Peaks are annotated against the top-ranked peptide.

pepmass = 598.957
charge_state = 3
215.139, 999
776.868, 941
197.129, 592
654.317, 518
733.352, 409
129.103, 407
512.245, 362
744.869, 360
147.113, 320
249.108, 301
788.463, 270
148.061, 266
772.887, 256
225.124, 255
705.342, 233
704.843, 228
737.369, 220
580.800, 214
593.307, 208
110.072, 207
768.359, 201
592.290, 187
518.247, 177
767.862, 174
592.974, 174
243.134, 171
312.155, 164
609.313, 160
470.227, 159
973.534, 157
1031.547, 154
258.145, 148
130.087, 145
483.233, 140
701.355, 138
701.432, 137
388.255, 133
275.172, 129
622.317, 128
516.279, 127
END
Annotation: y1 +K at 147.113; y2 +Q at 275.172; y3 +L at 388.255; y6 +ANK at 701.432; y7 +S at 788.463; y9 +NE at 1031.547; y9²⁺ at 516.279; y10²⁺ +E at 580.800; y11²⁺ +M(+15.99) at 654.317; y12²⁺ +T at 704.843; y13²⁺ +G at 733.352; y14²⁺ +S at 776.868; y14³⁺ at 518.247; b2 +EL at 243.134; y1-H2O at 129.103; y1-NH3 at 130.087; y2-NH3 at 258.145; y11-CH4SO²⁺ at 622.317; y13-CH4SO²⁺ at 701.355; y14-CH4SO²⁺ at 744.869; y14-H2O²⁺ at 767.862; y14-NH3²⁺ at 768.359; b2-H2O at 225.124; b3-H2O at 312.155; b5-H2O at 470.227; a2 at 215.139; y12²⁺ M+1 at 705.342
Best match: ELSGTM(+15.99)ENESANKLQK, 0.99
PTMs: oxidation on M6
Formula: C72H123N21O30S
Neutral mass: 1793.849 Da
Stretches of unproven order: E1-L2, N8-E9, A11-K13

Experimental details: Source organism: Arabidopsis thaliana. Acquisition was done on Orbitrap Fusion Lumos.